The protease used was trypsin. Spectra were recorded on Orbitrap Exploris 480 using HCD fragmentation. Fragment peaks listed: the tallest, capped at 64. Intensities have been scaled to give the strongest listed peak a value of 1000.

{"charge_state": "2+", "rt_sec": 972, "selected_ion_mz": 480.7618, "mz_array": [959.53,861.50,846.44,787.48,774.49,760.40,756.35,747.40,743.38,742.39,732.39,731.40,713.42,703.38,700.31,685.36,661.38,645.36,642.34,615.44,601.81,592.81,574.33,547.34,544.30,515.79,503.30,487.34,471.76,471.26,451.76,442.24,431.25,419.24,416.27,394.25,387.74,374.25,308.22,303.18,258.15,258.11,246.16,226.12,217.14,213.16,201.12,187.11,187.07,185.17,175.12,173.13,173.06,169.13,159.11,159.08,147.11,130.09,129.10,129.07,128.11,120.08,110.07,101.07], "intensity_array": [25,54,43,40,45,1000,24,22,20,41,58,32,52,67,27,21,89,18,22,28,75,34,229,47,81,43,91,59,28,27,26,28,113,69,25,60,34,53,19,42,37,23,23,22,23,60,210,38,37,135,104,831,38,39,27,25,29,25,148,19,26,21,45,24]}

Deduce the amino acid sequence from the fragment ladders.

The neutral mass calculated from the precursor m/z 480.7618 and charge 2+ is 959.509 Da.

With water plus a proton (19.018) as the starting point, the y ladder from the C-terminus reads:
y1 175.12: +156.10 = R
y2 246.16: +71.04 = A
y3 303.18: +57.02 = G
y4 416.27: +113.09 = L/I
y5 503.30: +87.03 = S
y6 574.33: +71.03 = A
y7 703.38: +129.05 = E
y8 760.40: +57.02 = G
Difference between MH+ and the last y ion: 200.12 = possibly L/I + S, or T + V (order not shown)

b series | from N-terminus | start H+ (1.007):
b2 201.12: +200.11 = possibly L/I + S, or T + V (order not shown)
b3 258.15: +57.03 = G

What the steps support is [gap 200.11]GEASLGAR; they leave the rest open. Each L may be isoleucine.

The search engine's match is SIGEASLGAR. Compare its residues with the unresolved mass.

Gap 200.11 -> SI (200.116)
Whole peptide: calculated 959.504 Da, measured 959.509.

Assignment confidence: 99%
Peak assignments:
ion	m/z
internal GA-CO	101.07
internal GA	129.07
internal AS	159.08
a2	173.13
y1	175.12
internal GE	187.07
b2	201.12
y2	246.16
internal GEA	258.11
b3	258.15
y3	303.18
y4	416.27
precursor-H2O(2+)	471.76
y5	503.30
y6	574.33
y7	703.38
y8-H2O	742.39
y8-NH3	743.38
y8	760.40